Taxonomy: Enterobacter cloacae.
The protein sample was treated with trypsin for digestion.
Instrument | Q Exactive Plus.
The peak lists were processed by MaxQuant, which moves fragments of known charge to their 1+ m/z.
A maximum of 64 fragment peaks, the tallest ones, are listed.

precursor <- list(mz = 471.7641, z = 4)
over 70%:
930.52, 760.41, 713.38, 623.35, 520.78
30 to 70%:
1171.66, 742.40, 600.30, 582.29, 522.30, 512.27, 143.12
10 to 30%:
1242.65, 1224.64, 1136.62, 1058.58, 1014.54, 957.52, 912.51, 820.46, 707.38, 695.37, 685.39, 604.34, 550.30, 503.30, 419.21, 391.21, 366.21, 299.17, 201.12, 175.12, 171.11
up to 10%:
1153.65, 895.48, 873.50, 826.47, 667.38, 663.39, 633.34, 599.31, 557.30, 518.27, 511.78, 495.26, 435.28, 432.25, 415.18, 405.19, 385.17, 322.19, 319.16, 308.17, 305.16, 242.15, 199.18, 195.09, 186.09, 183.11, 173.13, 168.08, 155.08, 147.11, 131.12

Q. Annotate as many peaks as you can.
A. y1 175.12; y2 322.19; y3 435.28; y4 522.30; y5 623.35; y6 760.41; y7 873.50; y8 930.52; y9 1058.58; y10 1171.66; b6 600.30; b7 713.38; b8 826.47; y2-17 305.16; y6-18 742.40; y8-18 912.51; y9-18^2 520.78; y10-18 1153.65; b4-18 366.21; b5-18 495.26; b6-18 582.29; b7-18 695.37; a7 685.39; int. GL-28 143.12; int. GP 155.08; int. GL 171.11; int. SL-28 173.13; int. SL-18 183.11; int. QG 186.09; int. SL 201.12; int. IQ 242.15; int. IQG 299.17; int. GLH 308.17; int. GPTE 385.17; int. PTES 415.18

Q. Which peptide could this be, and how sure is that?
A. KGPTESLIQGLHTSLFR (very high)

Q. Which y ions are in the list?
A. y1, y2, y3, y4, y5, y6, y7, y8, y9 and y10.

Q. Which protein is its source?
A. Bifunctional aspartokinase/homoserine dehydrogenase (TUM16652_00910, A0ABD0BJJ6), residues 438 to 454 (other genes whose proteins hold it: 8).